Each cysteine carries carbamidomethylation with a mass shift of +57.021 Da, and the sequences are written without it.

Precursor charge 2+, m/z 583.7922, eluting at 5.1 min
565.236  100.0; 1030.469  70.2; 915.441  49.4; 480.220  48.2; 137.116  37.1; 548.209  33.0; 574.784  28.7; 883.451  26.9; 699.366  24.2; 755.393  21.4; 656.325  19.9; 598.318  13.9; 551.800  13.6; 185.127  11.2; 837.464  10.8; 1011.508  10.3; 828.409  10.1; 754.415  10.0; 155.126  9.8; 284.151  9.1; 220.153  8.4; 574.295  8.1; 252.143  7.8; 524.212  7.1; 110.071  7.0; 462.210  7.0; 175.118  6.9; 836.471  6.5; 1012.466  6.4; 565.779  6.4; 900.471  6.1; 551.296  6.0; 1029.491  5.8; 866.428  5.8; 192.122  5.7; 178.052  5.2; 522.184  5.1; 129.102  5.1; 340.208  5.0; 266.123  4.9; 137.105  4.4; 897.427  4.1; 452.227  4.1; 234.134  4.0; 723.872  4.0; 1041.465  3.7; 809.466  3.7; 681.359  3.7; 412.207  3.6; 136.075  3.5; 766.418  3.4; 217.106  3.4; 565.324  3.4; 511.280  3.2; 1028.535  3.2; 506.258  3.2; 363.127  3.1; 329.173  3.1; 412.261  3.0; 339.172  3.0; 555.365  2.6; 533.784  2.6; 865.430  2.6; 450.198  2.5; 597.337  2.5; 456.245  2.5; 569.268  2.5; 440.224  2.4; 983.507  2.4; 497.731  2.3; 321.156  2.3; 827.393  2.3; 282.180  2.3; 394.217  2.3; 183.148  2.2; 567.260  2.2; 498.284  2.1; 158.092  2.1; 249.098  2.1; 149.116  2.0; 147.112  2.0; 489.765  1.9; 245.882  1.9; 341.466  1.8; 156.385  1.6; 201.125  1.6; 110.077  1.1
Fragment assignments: [(185.127, "y1"), (598.318, "y5"), (699.366, "y6"), (828.409, "y7"), (915.441, "y8"), (1030.469, "y9"), (252.143, "b2"), (339.172, "b3"), (569.268, "b5"), (681.359, "y6-H2O"), (897.427, "y8-H2O"), (1012.466, "y9-H2O"), (234.134, "b2-H2O"), (574.784, "precursor-H2O++")]
Matches:
1. K(+8.01)DSETGENIR(+10.01)	0.99
Molecular formula: C33[13C]12H77N9[15N]6O20
Mass error: +0.4 ppm
Share of listed intensity explained: 29%
Backbone bonds with an ion: 6 of 9
From protein: Stress-70 protein, mitochondrial (HSPA9, P38646)
Residues: 625-634
Order not fixed by the main ion series: G6-I9

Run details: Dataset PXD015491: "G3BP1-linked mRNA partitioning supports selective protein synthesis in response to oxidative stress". In terms of species, the sample is from Homo sapiens. The study asks how the stress granule nucleator G3BP1 partitions mRNAs and proteins under arsenite-induced oxidative stress in prostate cancer PC-3 cells. For proteomics, APEX proximity labelling compared heavy SILAC cells expressing APEX-G3BP1 with light SILAC cells expressing empty APEX vector, with or without arsenite. Biotinylated proteins were pulled down with streptavidin and the light and heavy samples were mixed per run. Experimental condition: strain: PC-3; material: cells; extract: streptavidin pull-down of APEX-biotinylated proteins; silac mix: light empty-vector APEX control and heavy APEX-G3BP1. Cleavage enzyme: trypsin. Fragmentation by HCD; spectra measured on Orbitrap Fusion Lumos.